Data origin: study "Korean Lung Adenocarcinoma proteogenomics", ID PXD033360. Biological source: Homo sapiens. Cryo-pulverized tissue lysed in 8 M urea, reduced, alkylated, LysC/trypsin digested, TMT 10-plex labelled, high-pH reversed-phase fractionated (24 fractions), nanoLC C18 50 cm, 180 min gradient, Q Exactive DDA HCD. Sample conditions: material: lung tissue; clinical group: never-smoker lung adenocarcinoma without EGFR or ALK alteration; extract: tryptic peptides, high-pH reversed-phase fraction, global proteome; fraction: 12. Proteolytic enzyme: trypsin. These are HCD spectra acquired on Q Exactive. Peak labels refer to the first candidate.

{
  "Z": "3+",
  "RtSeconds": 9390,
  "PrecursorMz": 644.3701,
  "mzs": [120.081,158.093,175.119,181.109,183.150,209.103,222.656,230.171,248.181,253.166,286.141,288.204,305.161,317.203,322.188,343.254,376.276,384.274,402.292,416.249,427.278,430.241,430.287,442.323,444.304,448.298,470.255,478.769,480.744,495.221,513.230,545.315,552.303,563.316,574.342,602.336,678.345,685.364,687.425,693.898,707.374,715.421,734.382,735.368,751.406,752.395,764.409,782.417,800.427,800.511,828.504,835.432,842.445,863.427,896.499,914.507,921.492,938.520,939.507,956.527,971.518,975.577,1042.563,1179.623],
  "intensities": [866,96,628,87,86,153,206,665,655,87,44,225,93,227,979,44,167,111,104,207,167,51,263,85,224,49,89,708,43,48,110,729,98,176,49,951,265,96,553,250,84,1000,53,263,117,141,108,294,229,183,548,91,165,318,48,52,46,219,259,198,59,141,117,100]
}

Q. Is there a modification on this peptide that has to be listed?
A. Yes, a TMT 6/10/11-plex tag on the N-terminus and deamidation on N3.

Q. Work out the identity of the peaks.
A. y1 +R at 175.119; y3 +LR at 444.304; y3^2 at 222.656; y8^2 at 430.241; y9 +P at 956.527; y9^2 at 478.769; y10^2 +F at 552.303; y13^2 +GIL at 693.898; y14^2 +N(+0.98) at 751.406; b1 +(+229.16)-S at 317.203; b2 +I at 430.287; b3 +N(+0.98) at 545.315; b4 +G at 602.336; b5 +I at 715.421; b6 +L at 828.504; b7 +F at 975.577; y1-NH3 at 158.093; y3-NH3 at 427.278; y8-NH3 at 842.445; y9-H2O at 938.520; y9-NH3 at 939.507; y9-NH3^2 at 470.255; a2 at 402.292; a4 at 574.342; a5 at 687.425; a6 at 800.511; int. IN(+0.98)G at 286.141; int. PGGSVD at 513.230; immonium F at 120.081; intact tag at 230.171

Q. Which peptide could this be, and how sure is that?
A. (+229.16)-SIN(+0.98)GILFPGGSVDLRR, firm, 99%

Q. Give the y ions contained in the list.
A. y1, y3, y8, y9, y10, y13 and y14.